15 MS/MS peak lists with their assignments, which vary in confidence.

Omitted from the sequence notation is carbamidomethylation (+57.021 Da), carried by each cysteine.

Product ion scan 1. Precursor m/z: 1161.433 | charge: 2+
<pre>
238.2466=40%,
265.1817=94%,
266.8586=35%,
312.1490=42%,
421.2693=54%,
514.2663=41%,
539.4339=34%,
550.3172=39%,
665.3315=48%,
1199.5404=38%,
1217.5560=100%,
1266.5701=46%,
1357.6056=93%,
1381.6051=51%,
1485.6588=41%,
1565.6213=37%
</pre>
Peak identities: 265.18 -> y3; 421.27 -> y5; 550.32 -> y6; 665.33 -> y7; 1266.57 -> y12; 1381.61 -> y13
Proposed peptide: DGS[Phospho]LEDDEDEEDDLDEGVGGK[Label:2H(4)]
Match confidence: 90%
Close rivals: none found
Chemical formula: C87H129[2H]4N22O50P | Bonds covered: 6 of 20 | Source protein: General transcription factor 3C polypeptide 1 (GTF3C1, Q12789) | Taxon: Homo sapiens | Measured neutral mass: 2320.851 Da

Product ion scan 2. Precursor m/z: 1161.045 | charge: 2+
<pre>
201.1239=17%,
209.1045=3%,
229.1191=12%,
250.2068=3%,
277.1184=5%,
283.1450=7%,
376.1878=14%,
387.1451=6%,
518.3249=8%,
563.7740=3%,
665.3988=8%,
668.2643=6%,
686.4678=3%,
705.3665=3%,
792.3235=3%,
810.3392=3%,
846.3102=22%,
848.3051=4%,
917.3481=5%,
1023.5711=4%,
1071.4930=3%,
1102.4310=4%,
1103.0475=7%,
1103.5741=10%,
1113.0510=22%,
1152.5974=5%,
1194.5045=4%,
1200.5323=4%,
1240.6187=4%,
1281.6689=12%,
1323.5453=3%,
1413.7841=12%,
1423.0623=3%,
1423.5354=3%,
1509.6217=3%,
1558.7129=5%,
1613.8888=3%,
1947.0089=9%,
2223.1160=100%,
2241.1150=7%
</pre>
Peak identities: 277.12 -> b2; 518.32 -> y5-H3PO4; 665.40 -> y6-H3PO4; 792.32 -> b7-H2O; 810.34 -> b7; 1023.57 -> y10-H3PO4; 1071.49 -> b9; 1152.60 -> y11-H3PO4; 1200.53 -> b10; 1281.67 -> y12-H3PO4; 1413.78 -> y13-H3PO4; 1558.71 -> b14; 1613.89 -> y15-H3PO4; 1947.01 -> y18-H3PO4
Proposed peptide: FEMSDSLK[Label:2H(4)]EESGTIFGS[Phospho]QIK[Label:2H(4)]
Match confidence: 90%
Close rivals: none found
Chemical formula: C97H146[2H]8N23O38PS | Bonds covered: 5 of 19 | Source protein: Bromodomain-containing protein 8 (BRD8, Q9H0E9) | Taxon: Homo sapiens | Measured neutral mass: 2320.075 Da

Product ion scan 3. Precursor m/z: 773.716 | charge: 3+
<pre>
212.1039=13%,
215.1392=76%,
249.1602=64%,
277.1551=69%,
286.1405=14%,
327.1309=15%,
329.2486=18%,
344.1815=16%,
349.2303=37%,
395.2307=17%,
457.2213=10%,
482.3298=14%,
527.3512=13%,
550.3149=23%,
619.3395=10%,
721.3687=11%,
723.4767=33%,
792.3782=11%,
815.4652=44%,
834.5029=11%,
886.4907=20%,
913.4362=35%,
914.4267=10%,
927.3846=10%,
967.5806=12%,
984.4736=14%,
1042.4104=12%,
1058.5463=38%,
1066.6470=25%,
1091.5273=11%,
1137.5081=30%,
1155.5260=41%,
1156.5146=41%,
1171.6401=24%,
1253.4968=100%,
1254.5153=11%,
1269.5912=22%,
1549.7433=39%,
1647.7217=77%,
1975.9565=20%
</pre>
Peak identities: 212.10 -> internal-PN; 215.14 -> b2; 327.13 -> internal-PND; 329.25 -> internal-PVK[Label:2H(4)]; 344.18 -> b3; 349.23 -> y3; 395.23 -> internal-PPTV; 927.38 -> y7; 967.58 -> b9; 1042.41 -> y8; 1066.65 -> b10; 1155.53 -> y10-H3PO4; 1253.50 -> y10; 1549.74 -> y14-H3PO4; 1647.72 -> y14; 1975.96 -> y17
Proposed peptide: TLEPVK[Label:2H(4)]PPTVPNDYM[Oxidation]TS[Phospho]PAR[Label:13C(6)]
Match confidence: 75%
Close rivals: TLEPVK[Label:2H(4)]PPTVPNDYM[Oxidation]T[Phospho]SPAR[Label:13C(6)] [15%]
The site of the modification is ambiguous.
Source protein: Abl interactor 1 (ABI1, Q8IZP0) | Taxon: Homo sapiens | Measured neutral mass: 2318.126 Da

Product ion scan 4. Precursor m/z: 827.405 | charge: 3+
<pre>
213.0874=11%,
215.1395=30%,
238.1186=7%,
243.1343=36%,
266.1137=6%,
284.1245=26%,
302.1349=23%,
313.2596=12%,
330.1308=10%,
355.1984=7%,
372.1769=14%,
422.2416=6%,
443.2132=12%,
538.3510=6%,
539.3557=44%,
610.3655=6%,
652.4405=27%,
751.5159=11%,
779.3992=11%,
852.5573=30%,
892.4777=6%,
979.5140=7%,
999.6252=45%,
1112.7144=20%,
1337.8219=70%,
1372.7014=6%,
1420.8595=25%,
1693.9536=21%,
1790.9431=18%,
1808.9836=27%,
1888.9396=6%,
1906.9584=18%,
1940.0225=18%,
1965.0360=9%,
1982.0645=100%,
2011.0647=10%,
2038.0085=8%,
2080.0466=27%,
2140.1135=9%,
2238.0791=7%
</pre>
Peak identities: 215.14 -> a2; 243.13 -> b2; 313.26 -> y2; 330.13 -> internal-EEA; 372.18 -> b3; 443.21 -> b4; 539.36 -> y4; 652.44 -> y5; 751.52 -> y6; 852.56 -> y7; 999.63 -> y8; 1112.71 -> y9; 1337.82 -> y11; 1420.86 -> y12-H3PO4; 1693.95 -> y15-H3PO4; 1808.98 -> y16-H3PO4; 1888.94 -> y16-H2O; 1906.96 -> y16; 1940.02 -> y17-H3PO4; 2011.06 -> y18-H3PO4; 2038.01 -> y17; 2140.11 -> y19-H3PO4; 2238.08 -> y19
Proposed peptide: IEEAMDGSET[Phospho]PQLFTVLPEK[Label:2H(4)]R[Label:13C(6)]
Match confidence: 90%
Close rivals: IEEAMDGS[Phospho]ETPQLFTVLPEK[Label:2H(4)]R[Label:13C(6)] [10%]
The site of the modification is ambiguous.
Chemical formula: C98[13C]6H165[2H]4N26O39PS | Bonds covered: 12 of 20 | Source protein: Splicing factor 3B subunit 2 (SF3B2, Q13435) | Taxon: Homo sapiens | Measured neutral mass: 2479.193 Da

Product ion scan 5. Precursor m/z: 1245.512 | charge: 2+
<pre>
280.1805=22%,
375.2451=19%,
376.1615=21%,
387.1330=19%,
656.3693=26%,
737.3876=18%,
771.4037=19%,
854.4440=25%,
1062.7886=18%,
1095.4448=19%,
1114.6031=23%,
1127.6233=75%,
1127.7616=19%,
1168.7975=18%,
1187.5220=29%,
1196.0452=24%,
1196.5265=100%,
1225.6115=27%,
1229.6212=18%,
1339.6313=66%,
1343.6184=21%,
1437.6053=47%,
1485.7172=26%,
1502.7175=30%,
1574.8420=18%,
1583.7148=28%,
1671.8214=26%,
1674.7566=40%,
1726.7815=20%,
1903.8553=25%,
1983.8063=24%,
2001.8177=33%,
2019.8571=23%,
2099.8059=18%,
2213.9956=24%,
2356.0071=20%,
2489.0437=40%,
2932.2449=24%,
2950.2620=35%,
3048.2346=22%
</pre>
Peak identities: 280.18 -> y2; 656.37 -> y5; 771.40 -> y6; 854.44 -> y7-H3PO4; 1114.60 -> y9-H3PO4; 1196.53 -> parent-H3PO4++; 1229.62 -> y10-H3PO4; 1502.72 -> y13-H3PO4; 1674.76 -> y15-H3PO4; 2019.86 -> y18-H3PO4; 2099.81 -> y18-H2O
Proposed peptide: DLGSTEDGDGTDDFLT[Phospho]DK[Label:2H(4)]EDEK[Label:2H(4)]
Match confidence: 90%
Close rivals: none found
Chemical formula: C97H141[2H]8N24O50P | Bonds covered: 3 of 21 | Source protein: Surfeit locus protein 2 (SURF2, Q15527) | Taxon: Homo sapiens | Measured neutral mass: 2489.009 Da

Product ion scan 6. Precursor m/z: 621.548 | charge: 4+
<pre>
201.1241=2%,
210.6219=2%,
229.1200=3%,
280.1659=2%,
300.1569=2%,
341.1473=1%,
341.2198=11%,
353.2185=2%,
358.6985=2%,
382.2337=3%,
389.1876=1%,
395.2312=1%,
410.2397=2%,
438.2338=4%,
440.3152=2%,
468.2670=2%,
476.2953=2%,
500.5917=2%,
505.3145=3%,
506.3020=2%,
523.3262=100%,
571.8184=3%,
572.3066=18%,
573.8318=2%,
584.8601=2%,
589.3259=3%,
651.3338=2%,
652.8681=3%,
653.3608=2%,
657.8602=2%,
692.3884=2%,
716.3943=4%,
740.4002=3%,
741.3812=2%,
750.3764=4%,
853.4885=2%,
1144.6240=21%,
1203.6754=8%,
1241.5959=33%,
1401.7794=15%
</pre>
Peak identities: 201.12 -> a2; 229.12 -> b2; 300.16 -> b3; 440.32 -> y3; 500.59 -> y14+++; 573.83 -> y11-H3PO4++; 651.33 -> y12++; 652.87 -> y13-H3PO4++; 741.38 -> y14-H2O++; 750.38 -> y14++; 1203.68 -> y12-H3PO4; 1401.78 -> y14-H3PO4
Proposed peptide: VEAAGPGGESEPTGS[Phospho]GGTLAHTPR[Label:13C(6)]R[Label:13C(6)]
Match confidence: 40%
Close rivals: VEAAGPGGESEPTGSGGTLAHT[Phospho]PR[Label:13C(6)]R[Label:13C(6)] [35%]; VEAAGPGGESEPTGSGGT[Phospho]LAHTPR[Label:13C(6)]R[Label:13C(6)] [10%]
The site of the modification is ambiguous.
Source protein: Histone-lysine N-methyltransferase 2B (KMT2B, Q9UMN6) | Taxon: Homo sapiens | Measured neutral mass: 2482.163 Da

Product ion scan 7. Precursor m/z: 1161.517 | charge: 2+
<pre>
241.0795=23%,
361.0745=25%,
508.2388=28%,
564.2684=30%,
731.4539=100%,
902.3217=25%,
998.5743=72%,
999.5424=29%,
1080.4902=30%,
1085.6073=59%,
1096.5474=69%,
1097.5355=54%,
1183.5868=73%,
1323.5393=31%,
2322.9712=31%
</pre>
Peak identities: 731.45 -> y7; 998.57 -> y10-H3PO4; 1080.49 -> y20-H2O++; 1085.61 -> y11-H3PO4; 1096.55 -> y10; 1183.59 -> y11; 1323.54 -> b13
Proposed peptide: GSDNSSYDEALSPTS[Phospho]PGPLSVR[Label:13C(6)]
Match confidence: 55%
Close rivals: GSDNSSYDEALSPT[Phospho]SPGPLSVR[Label:13C(6)] [5%]
The site of the modification is ambiguous.
Measured neutral mass: 2321.019 Da

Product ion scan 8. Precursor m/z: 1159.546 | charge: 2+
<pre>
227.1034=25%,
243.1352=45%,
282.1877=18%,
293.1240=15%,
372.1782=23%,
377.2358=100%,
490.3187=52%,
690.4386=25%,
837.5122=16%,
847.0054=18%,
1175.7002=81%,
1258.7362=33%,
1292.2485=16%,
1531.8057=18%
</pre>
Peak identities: 227.10 -> internal-PE; 243.14 -> b2; 372.18 -> b3; 377.24 -> y3; 490.32 -> y4; 690.44 -> y6; 837.51 -> y7; 1175.70 -> y10; 1258.74 -> y11-H3PO4
Proposed peptide: IEEAMDGSET[Phospho]PQLFTVLPEK[Label:2H(4)]
Match confidence: 80%
Close rivals: IEEAMDGS[Phospho]ETPQLFTVLPEK[Label:2H(4)] [10%]
The site of the modification is ambiguous.
Source protein: Splicing factor 3B subunit 2 (SF3B2, Q13435) | Taxon: Homo sapiens | Measured neutral mass: 2317.077 Da

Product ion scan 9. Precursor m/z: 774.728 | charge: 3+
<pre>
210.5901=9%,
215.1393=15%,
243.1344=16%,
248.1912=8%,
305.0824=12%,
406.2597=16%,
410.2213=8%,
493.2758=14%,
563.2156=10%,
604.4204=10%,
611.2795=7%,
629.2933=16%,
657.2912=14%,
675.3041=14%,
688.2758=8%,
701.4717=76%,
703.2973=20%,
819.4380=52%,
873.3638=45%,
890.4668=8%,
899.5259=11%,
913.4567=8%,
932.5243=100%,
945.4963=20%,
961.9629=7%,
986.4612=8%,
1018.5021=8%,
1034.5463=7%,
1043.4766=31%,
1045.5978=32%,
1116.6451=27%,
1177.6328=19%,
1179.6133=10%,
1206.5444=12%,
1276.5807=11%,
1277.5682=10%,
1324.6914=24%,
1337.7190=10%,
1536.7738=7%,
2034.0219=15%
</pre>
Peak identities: 406.26 -> y4; 410.22 -> b8++; 493.28 -> b4; 688.28 -> y6; 819.44 -> b8; 873.36 -> y8; 932.52 -> b9; 945.50 -> y10-H3PO4; 986.46 -> y9; 1043.48 -> y10; 1045.60 -> b10; 1116.65 -> b11; 1179.61 -> y12-H3PO4; 1206.54 -> y11; 1277.57 -> y12
Proposed peptide: LIHEPSAALLAYGIGQDS[Phospho]PTGK[Label:2H(4)]
Match confidence: 90%
Close rivals: none found
Chemical formula: C100H157[2H]4N26O35P | Bonds covered: 10 of 21 | Source protein: Heat shock 70 kDa protein 14 (HSPA14, Q0VDF9) | Taxon: Homo sapiens | Measured neutral mass: 2321.162 Da

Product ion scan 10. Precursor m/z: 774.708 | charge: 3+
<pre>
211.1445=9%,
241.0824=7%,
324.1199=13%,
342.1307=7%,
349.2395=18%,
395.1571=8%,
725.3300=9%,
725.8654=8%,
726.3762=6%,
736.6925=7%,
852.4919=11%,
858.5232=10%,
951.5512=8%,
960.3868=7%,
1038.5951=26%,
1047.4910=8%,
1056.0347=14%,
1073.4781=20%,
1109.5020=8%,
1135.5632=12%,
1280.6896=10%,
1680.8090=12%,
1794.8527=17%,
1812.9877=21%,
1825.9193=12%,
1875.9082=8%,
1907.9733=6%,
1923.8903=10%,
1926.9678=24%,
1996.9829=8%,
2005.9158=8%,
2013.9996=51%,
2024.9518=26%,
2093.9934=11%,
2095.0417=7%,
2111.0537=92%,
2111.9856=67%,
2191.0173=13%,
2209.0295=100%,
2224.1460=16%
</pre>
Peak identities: 211.14 -> b2; 349.24 -> y3; 852.49 -> y7-H3PO4; 951.55 -> y8-H3PO4; 1038.60 -> y9-H3PO4; 1047.49 -> y18-H2O++; 1056.03 -> y19-H3PO4++; 1073.48 -> b10; 1680.81 -> y14; 1794.85 -> y15; 1825.92 -> y16-H3PO4; 1875.91 -> b17-H3PO4; 1923.89 -> y16; 1926.97 -> y17-H3PO4; 2014.00 -> y18-H3PO4; 2024.95 -> y17; 2111.05 -> y19-H3PO4; 2111.99 -> y18; 2191.02 -> y19-H2O; 2209.03 -> y19
Proposed peptide: IPSTENSSQEISVEER[Label:13C(6)]T[Phospho]PTK[Label:2H(4)]
Match confidence: 90%
Close rivals: none found
Chemical formula: C86[13C]6H151[2H]4N26O41P | Bonds covered: 8 of 19 | Source protein: Msx2-interacting protein (SPEN, Q96T58) | Taxon: Homo sapiens | Measured neutral mass: 2321.102 Da

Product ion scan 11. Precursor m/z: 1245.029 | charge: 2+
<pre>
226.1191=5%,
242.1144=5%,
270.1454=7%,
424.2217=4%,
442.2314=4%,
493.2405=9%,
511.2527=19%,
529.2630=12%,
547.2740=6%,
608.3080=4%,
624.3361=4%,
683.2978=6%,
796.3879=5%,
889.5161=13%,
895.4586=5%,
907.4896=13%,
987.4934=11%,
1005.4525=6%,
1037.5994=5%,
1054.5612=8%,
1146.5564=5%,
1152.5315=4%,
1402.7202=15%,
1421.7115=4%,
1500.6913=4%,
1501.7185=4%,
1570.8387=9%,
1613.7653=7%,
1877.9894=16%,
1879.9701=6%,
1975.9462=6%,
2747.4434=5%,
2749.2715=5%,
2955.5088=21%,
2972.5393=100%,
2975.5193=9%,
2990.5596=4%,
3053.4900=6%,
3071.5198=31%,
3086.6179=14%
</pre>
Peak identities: 907.49 -> y9-H3PO4; 1005.45 -> y9; 1054.56 -> y10-H3PO4; 1152.53 -> y10; 1613.77 -> y15-H3PO4
Proposed peptide: GLFSDEEDSEDLFSSQSAS[Phospho]NLK[Label:2H(4)]
Match confidence: 25%
Close rivals: GLFSDEEDSEDLFSSQS[Phospho]ASNLK[Label:2H(4)] [20%]; GLFSDEEDSEDLFSS[Phospho]QSASNLK[Label:2H(4)] [5%]
The site of the modification is ambiguous.
Measured neutral mass: 2488.043 Da

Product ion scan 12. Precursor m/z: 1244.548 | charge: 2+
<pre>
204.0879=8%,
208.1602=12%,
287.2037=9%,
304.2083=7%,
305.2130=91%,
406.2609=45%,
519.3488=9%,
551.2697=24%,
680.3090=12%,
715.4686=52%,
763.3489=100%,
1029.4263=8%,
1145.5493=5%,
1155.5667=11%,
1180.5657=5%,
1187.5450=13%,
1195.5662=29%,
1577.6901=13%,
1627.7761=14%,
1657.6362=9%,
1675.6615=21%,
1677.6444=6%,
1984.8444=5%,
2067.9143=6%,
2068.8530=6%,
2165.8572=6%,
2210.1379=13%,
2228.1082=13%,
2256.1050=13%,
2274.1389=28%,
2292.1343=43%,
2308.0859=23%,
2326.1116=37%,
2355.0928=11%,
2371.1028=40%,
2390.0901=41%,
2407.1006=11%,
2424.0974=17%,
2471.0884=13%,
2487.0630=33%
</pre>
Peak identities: 208.16 -> y2; 287.20 -> y3-H2O; 305.21 -> y3; 406.26 -> y4; 519.35 -> y5; 551.27 -> b4; 680.31 -> b5; 715.47 -> y7; 763.35 -> b6-H3PO4; 1029.43 -> b8; 1195.57 -> parent-H3PO4++; 1627.78 -> y16; 1675.66 -> b15-H3PO4
Proposed peptide: SR[Label:13C(6)]WDET[Phospho]PASQM[Oxidation]GGST[Phospho]PVLTPGK[Label:2H(4)]
Match confidence: 60%
Close rivals: SR[Label:13C(6)]WDET[Phospho]PASQM[Oxidation]GGS[Phospho]TPVLTPGK[Label:2H(4)] [15%]; SR[Label:13C(6)]WDET[Phospho]PAS[Phospho]QM[Oxidation]GGSTPVLTPGK[Label:2H(4)] [10%]
The site of the modification is ambiguous.
Source protein: Splicing factor 3B subunit 1 (SF3B1, O75533) | Taxon: Homo sapiens | Measured neutral mass: 2487.081 Da

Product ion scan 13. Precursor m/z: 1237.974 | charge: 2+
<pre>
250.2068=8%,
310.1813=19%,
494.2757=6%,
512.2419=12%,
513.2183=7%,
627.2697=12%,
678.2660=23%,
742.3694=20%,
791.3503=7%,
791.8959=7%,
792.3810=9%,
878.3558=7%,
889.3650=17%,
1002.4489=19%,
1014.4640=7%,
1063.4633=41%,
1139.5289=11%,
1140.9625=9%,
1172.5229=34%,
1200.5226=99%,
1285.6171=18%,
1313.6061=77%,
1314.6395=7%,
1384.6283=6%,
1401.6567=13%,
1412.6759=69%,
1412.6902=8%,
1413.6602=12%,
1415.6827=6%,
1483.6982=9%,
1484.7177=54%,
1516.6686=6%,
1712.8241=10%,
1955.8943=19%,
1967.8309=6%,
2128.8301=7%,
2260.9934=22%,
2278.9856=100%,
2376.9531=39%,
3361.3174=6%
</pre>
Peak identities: 310.18 -> y2; 512.24 -> y4; 627.27 -> y5; 889.37 -> y7; 1002.45 -> y8
Proposed peptide: LFDEEEDS[Phospho]S[Phospho]EK[Label:2H(4)]LFDDSDER[Label:13C(6)]
Match confidence: 90%
Close rivals: none found
Chemical formula: C90[13C]6H139[2H]4N23O49P2 | Bonds covered: 5 of 18 | Source protein: 17S U2 SnRNP complex component HTATSF1 (HTATSF1, O43719) | Taxon: Homo sapiens | Measured neutral mass: 2473.933 Da

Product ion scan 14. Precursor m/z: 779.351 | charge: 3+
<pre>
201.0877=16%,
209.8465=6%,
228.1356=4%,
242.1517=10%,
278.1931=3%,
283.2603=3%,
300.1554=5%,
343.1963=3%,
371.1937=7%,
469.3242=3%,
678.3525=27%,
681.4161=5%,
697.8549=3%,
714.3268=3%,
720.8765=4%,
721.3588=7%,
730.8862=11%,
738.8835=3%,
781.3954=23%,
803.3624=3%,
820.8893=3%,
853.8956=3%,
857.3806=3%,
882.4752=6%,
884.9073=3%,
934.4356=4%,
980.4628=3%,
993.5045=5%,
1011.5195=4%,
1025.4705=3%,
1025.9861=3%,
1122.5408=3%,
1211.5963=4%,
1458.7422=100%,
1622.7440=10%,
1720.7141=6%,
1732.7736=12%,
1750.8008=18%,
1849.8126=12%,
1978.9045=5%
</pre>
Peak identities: 242.15 -> b3; 283.26 -> y2; 371.19 -> b4; 469.32 -> y4; 820.89 -> y16-H3PO4++; 882.48 -> y9-H3PO4; 884.91 -> y17-H3PO4++; 934.44 -> y18-H3PO4++; 980.46 -> y9; 1011.52 -> y10-H3PO4; 1211.60 -> y12-H3PO4; 1720.71 -> y16-H2O
Proposed peptide: GLAEVQQDGEAEEGATS[Phospho]DGEK[Label:2H(4)]K[Label:2H(4)]
Match confidence: 60%
Close rivals: GLAEVQQDGEAEEGAT[Phospho]SDGEK[Label:2H(4)]K[Label:2H(4)] [30%]
The site of the modification is ambiguous.
Source protein: A-kinase anchor protein 12 (AKAP12, Q02952) | Taxon: Homo sapiens | Measured neutral mass: 2335.031 Da

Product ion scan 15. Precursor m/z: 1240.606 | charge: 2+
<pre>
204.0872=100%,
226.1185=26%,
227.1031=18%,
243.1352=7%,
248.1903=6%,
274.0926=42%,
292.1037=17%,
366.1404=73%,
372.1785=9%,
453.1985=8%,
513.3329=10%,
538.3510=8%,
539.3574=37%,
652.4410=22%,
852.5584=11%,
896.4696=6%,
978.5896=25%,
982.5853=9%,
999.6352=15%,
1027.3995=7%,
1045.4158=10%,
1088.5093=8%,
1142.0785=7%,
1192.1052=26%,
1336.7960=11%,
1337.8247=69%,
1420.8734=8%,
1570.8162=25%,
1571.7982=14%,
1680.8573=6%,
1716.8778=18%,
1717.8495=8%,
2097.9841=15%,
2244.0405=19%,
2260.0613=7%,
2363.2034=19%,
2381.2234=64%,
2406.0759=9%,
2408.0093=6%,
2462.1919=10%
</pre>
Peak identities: 243.14 -> b2; 372.18 -> b3; 539.36 -> y4; 652.44 -> y5; 852.56 -> y7; 896.47 -> y15++; 999.64 -> y8; 1045.42 -> b10-H3PO4; 1337.82 -> y11; 1420.87 -> y12-H3PO4
Proposed peptide: IEEAMDGSET[Phospho]PQLFTVLPEK[Label:2H(4)]R[Label:13C(6)]
Match confidence: 85%
Close rivals: IEEAMDGS[Phospho]ETPQLFTVLPEK[Label:2H(4)]R[Label:13C(6)] [5%]
The site of the modification is ambiguous.
Chemical formula: C98[13C]6H165[2H]4N26O39PS | Bonds covered: 8 of 20 | Source protein: Splicing factor 3B subunit 2 (SF3B2, Q13435) | Taxon: Homo sapiens | Measured neutral mass: 2479.197 Da

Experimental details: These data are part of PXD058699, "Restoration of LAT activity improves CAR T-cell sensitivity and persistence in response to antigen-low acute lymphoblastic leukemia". The biological source of the sample is Homo sapiens. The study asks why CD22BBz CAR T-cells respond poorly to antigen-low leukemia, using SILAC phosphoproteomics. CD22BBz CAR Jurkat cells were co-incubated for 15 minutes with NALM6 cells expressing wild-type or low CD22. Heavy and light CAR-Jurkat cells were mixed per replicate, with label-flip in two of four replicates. Protease used: trypsin. Mass spectrometer: Q Exactive HF-X. Charge deconvolution was applied to those fragments whose charge was readable.